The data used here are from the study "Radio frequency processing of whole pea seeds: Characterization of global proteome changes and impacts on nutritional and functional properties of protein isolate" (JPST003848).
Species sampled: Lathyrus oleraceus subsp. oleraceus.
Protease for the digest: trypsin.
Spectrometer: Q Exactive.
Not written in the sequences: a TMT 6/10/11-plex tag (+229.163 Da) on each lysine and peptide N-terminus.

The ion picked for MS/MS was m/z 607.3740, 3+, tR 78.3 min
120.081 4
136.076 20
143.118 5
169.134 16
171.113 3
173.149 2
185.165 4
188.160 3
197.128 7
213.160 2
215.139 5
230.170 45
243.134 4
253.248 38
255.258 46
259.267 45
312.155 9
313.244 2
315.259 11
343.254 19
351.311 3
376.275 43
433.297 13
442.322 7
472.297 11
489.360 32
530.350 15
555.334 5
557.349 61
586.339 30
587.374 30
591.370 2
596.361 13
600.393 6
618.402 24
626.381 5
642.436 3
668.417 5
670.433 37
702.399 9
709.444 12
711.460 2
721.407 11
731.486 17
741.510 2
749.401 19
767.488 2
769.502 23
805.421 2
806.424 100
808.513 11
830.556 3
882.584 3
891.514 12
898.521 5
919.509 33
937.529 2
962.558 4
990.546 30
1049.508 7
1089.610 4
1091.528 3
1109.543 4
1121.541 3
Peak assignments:
136.08  Y immonium
143.12  GL-CO internal
171.11  GL internal
185.17  VL-CO internal
213.16  VL internal
215.14  LE-CO internal
230.17  whole tag
243.13  LE internal
315.26  a1
343.25  b1
376.28  y1
472.30  b2
489.36  y2
586.34  b3
600.39  y3-H2O
618.40  y3
721.41  a4
731.49  y4
749.40  b4
806.42  b5
830.56  y5
891.51  a6
919.51  b6
990.55  b7
1089.61  b8
Putative peptide: IENYGLAVLEIK
How sure: near certain, 99%
Mods: only the fixed ones | Molecular formula: C79[13C]8H144N16[15N]2O23 | Monoisotopic mass: 1819.0861 Da | Share of listed intensity explained: 51% | Bonds covered: 11 of 11 | Species: Pisum sativum | Peptide ends: one end was not made by the enzyme | Residues the ladder does not order: none